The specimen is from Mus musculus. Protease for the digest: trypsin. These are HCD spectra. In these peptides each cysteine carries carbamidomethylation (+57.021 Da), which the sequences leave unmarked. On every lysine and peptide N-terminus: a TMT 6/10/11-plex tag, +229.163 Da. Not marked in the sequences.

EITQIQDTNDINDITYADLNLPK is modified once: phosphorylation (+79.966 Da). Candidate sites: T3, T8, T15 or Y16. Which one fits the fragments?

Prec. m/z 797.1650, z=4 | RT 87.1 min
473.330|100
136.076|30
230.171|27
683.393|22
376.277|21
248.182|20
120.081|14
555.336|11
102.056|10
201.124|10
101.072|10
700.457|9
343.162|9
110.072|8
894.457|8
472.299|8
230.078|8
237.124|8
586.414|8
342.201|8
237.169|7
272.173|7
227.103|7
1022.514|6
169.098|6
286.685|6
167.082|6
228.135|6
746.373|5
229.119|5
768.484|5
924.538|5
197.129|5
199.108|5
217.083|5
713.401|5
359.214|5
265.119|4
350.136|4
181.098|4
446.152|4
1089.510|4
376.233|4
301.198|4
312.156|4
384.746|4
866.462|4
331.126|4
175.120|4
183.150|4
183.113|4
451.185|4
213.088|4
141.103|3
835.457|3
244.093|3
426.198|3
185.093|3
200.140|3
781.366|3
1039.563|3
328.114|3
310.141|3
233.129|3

T3 fits b4 at 781.366, b5 at 894.457 and b6 at 1022.514; the alternative, T8, fails to. Supporting ion data: b4 at 781.366, b5 at 894.457 and b6 at 1022.514. Fit: T3, not T15. With the modification on T3 there is a fit to b4 at 781.366, b5 at 894.457 and b6 at 1022.514; with it on Y16 there is not. Modification site T3, peptide EIT(+79.97)QIQDTNDINDITYADLNLPK.

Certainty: secure, 99%
Peak identities: 376.277 y1, 473.330 y2, 237.169 y2++, 586.414 y3, 700.457 y4, 359.214 b1, 472.299 b2, 781.366 b4, 894.457 b5, 1022.514 b6, 555.336 b3-H3PO4, 683.393 b4-H3PO4, 924.538 b6-H3PO4, 1039.563 b7-H3PO4, 866.462 a5, 200.140 IN-CO internal, 201.124 DI-CO internal, 217.083 DT internal, 228.135 IN internal, 229.119 DI internal, 230.078 ND internal, 237.124 TY-CO internal, 244.093 QD internal, 265.119 TY internal, 331.126 DTN internal, 343.162 NDI internal, 350.136 YAD internal, 446.152 DTND internal, 451.185 TYAD internal, 101.072 Imm-Q, 102.056 Imm-E, 136.076 Imm-Y, 230.171 cleaved tag